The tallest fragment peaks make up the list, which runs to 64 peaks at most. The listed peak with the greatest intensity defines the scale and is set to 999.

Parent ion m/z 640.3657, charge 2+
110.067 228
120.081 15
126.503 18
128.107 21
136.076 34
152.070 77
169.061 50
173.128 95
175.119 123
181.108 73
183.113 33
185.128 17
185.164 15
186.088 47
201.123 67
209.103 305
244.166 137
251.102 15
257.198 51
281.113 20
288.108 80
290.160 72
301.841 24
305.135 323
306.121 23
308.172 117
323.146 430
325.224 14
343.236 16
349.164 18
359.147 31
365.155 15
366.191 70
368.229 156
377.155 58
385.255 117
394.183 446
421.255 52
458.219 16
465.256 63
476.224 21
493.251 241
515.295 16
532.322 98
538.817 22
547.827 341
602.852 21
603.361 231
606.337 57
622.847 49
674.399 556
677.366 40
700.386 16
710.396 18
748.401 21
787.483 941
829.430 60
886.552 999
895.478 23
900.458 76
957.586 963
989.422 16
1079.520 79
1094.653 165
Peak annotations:
| m/z | ion |
|---|---|
| 175.119 | y1 |
| 385.255 | y3 |
| 532.322 | y4 |
| 603.361 | y5 |
| 674.399 | y6 |
| 787.483 | y7 |
| 886.552 | y8 |
| 957.586 | y9 |
| 1094.653 | y10 |
| 547.827 | y10^2 |
| 186.088 | b2 |
| 323.146 | b3 |
| 394.183 | b4 |
| 493.251 | b5 |
| 606.337 | b6 |
| 677.366 | b7 |
| 895.478 | b9 |
| 368.229 | y3-NH3 |
| 515.295 | y4-NH3 |
| 169.061 | b2-NH3 |
| 305.135 | b3-H2O |
| 306.121 | b3-NH3 |
| 377.155 | b4-NH3 |
| 476.224 | b5-NH3 |
| 366.191 | b8-NH3^2 |
| 465.256 | a5 |
| 181.108 | int. HA-CO |
| 185.128 | int. IA |
| 209.103 | int. HA |
| 308.172 | int. HAV |
| 421.255 | int. HAVI |
| 120.081 | imm F |
Proposed sequence: GQHAVIAAFPLR - firm, 99%
Modified residues: none
Molecular formula: C59H94N18O14
Calculated mass: 1278.7197 Da
Error: -2.2 ppm
Backbone bonds with an ion: 9 of 11
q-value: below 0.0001
Protein match: NmrA-like domain-containing protein (SMACR_07672, A0A8S9A211)
Neutral mass: 1278.717 Da

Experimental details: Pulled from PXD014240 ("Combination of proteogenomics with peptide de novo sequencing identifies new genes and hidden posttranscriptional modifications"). Species of origin: Sordaria macrospora. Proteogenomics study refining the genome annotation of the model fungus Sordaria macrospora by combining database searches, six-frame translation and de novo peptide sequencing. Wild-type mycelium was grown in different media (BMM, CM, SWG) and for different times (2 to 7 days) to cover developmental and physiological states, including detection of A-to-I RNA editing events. Sample conditions: strain: R19027 (wild type); genotype: wild type; genome: PRJNA391581; material: mycelium; time: 7 days; medium: BMM liquid medium; method: trypsin digestion, pH 8. Protein cleavage by trypsin.